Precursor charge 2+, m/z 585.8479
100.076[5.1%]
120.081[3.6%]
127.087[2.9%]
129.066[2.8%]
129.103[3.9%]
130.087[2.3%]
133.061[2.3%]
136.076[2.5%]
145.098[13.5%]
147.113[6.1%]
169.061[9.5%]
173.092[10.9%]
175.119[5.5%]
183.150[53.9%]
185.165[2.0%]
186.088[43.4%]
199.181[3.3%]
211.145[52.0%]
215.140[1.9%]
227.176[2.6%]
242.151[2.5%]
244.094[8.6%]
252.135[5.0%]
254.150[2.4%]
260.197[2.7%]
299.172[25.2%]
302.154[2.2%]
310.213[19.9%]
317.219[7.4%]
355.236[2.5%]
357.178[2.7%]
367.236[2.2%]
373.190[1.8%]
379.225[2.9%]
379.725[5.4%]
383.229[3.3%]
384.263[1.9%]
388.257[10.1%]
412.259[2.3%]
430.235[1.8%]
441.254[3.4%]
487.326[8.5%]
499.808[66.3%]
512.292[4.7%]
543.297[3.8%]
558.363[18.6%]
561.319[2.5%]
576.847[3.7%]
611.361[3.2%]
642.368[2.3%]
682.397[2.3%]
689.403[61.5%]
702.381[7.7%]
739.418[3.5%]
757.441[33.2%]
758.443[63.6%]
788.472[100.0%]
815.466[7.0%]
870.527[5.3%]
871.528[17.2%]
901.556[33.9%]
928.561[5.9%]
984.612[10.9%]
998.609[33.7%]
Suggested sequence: ATPLVMAVAGLK [99%]
Calculated monoisotopic mass: 1169.6842 Da
Intensity explained: 67%
Bond coverage: 10 of 11
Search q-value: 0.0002
Observed mass: 1169.681 Da
Fragment matches: 147.113 is y1, 260.197 is y2, 317.219 is y3, 388.257 is y4, 487.326 is y5, 558.363 is y6, 689.403 is y7, 788.472 is y8, 901.556 is y9, 998.609 is y10, 499.808 is y10²⁺, 173.092 is b2, 383.229 is b4, 129.103 is y1-H2O, 130.087 is y1-NH3, 252.135 is b3-H2O, 145.098 is a2, 242.151 is a3, 355.236 is a4, 576.847 is p-H2O²⁺, 129.066 is internal AG, 183.150 is internal PL-CO, 211.145 is internal PL, 299.172 is internal AVAG, 302.154 is internal VMA, 310.213 is internal PLV, 373.190 is internal MAVA, 441.254 is internal PLVM, 512.292 is internal PLVMA, 611.361 is internal PLVMAV

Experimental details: Source organism: Vibrio cholerae O1 biovar El Tor str. N16961. Recorded for this sample: strain: N16961; material: membrane fraction; fraction: gel band 10. Digested with trypsin. MS instrument: Orbitrap Fusion Lumos.